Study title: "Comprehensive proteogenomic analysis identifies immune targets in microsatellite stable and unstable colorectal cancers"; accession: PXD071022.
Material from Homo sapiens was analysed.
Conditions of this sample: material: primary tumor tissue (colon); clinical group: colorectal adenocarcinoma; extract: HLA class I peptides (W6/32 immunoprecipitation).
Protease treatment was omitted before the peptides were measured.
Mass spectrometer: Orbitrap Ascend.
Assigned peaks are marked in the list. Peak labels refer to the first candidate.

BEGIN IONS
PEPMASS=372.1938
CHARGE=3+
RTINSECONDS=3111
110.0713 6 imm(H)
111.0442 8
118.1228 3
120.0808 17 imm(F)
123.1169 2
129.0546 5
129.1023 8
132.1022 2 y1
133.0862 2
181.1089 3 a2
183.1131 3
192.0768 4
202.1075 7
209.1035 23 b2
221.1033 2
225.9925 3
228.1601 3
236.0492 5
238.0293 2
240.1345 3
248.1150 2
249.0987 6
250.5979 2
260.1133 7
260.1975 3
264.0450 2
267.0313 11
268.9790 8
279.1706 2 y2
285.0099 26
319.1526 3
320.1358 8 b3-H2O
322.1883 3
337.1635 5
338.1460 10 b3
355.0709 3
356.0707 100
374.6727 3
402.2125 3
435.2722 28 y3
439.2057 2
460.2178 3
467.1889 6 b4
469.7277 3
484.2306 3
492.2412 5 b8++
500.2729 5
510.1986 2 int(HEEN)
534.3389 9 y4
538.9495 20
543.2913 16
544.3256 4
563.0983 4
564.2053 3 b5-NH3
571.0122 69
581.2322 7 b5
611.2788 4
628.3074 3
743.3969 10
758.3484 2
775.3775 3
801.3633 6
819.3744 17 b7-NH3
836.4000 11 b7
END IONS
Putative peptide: AHEENVRFI (confident)
Modifications: none
Molecular formula: C49H75N15O15
Error: +2.6 ppm
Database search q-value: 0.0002
Protein: Mapk-regulated corepressor-interacting protein 1 (MCRIP1, C9JLW8)
Position in protein: 32-40
Organism: Homo sapiens
Measured neutral mass: 1113.560 Da
Residues whose order the peaks leave open: A1-H2